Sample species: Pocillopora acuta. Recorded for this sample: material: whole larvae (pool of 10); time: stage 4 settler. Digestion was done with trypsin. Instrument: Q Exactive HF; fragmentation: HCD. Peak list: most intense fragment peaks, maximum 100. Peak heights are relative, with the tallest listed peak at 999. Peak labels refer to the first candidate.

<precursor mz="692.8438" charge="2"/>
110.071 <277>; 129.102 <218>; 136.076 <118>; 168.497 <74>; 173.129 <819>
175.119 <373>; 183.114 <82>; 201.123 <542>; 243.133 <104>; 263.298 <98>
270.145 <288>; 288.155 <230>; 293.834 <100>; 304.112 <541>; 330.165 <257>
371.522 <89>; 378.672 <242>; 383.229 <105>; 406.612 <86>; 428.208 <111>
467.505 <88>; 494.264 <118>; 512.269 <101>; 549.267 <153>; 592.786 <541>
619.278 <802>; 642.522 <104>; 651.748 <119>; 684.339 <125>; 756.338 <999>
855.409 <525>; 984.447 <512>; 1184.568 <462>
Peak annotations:
y(7)+ 756.338
a(2)+ 173.129
y(6)+ 619.278
b(2)+ 201.123
y(11)++ 592.786
y(8)+ 855.409
y(9)+ 984.447
y(11)+ 1184.568
y(1)+ 175.119
b(3)-H2O+ 270.145
imm. H 110.071
int SLE 330.165
y(7)++ 378.672
b(3)+ 288.155
y(10)++ 549.267
y(8)++ 428.208
b(4)-H2O+ 383.229
int LE 243.133
b(5)-H2O+ 512.269
b(2)-H2O+ 183.114
Interpretation: TVSLEVHGSNADR
Reliability: 99%
Mods: none
Formula: C56H93N19O22
Precursor error: -0.9 ppm
Bond coverage: 7 of 12
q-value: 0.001
Measured neutral mass: 1383.673 Da
Residues the ladder does not order: T1-V2, G8-D12